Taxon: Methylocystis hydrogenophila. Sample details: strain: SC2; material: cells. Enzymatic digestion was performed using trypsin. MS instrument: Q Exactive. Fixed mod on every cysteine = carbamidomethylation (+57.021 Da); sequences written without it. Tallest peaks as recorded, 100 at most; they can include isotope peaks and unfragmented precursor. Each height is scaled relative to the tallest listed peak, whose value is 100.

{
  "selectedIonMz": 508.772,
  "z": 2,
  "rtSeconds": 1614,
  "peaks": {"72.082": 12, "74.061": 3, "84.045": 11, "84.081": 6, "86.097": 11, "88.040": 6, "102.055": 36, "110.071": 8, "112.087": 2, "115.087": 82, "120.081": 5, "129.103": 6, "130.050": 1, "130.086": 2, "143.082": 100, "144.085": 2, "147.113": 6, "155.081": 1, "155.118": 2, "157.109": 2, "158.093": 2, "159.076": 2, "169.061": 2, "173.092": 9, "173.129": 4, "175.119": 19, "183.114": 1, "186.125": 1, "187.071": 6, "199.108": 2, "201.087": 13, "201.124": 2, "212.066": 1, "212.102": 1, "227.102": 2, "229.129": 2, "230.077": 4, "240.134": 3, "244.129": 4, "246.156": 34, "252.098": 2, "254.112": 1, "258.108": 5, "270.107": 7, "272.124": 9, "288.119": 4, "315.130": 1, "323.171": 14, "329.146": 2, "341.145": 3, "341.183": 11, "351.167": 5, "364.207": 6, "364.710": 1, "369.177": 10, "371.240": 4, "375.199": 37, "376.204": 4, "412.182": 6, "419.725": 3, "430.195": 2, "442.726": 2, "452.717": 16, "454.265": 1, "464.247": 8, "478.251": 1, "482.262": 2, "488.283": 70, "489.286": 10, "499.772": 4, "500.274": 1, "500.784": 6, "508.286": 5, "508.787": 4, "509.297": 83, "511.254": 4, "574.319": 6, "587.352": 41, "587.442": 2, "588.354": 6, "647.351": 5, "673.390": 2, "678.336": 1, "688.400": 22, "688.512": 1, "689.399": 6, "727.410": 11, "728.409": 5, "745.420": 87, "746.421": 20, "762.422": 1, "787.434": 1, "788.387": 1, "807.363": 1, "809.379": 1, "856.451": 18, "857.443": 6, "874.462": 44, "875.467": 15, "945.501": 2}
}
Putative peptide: AAEGTVIEAR (almost certain, 99%)
Elemental formula: C42H73N13O16
Matched intensity: 76%
Source protein: Translation initiation factor IF-2 (infB, A0ABX6EI45)
Precursor neutral mass: 1015.529 Da
Fragment matches: 72.082 = imm(V); 74.061 = imm(T); 84.045 = imm(E-H2O); 86.097 = imm(L/I); 102.055 = imm(E); 112.087 = imm(R-NH3); 115.087 = a2; 143.082 = b2; 144.085 = b2 iso1; 157.109 = y1-H2O; 158.093 = y1-NH3; 159.076 = int GT; 169.061 = int EG-H2O; 173.092 = int AE-CO; 173.129 = int TV-CO; 175.119 = y1; 183.114 = int TV-H2O; 187.071 = int EG; 201.087 = int AE; 201.124 = int TV; 229.129 = y2-NH3; 244.129 = a3; 246.156 = y2; 254.112 = b3-H2O; 258.108 = int AEG; 270.107 = int EGT-H2O; 272.124 = b3; 288.119 = int EGT; 329.146 = b4; 364.207 = y7-H2O++; 364.710 = y7-H2O++ iso1; 375.199 = y3; 376.204 = y3 iso1; 412.182 = b5-H2O; 430.195 = b5; 464.247 = y9-H2O++; 488.283 = y4; 489.286 = y4 iso1; 499.772 = prec-H2O++; 500.274 = prec-H2O++ iso1; 511.254 = b6-H2O; 587.352 = y5; 588.354 = y5 iso1; 688.400 = y6; 689.399 = y6 iso1; 727.410 = y7-H2O; 728.409 = y7-H2O iso1; 745.420 = y7; 746.421 = y7 iso1; 856.451 = y8-H2O; 857.443 = y8-NH3; 874.462 = y8; 875.467 = y8 iso1; 945.501 = y9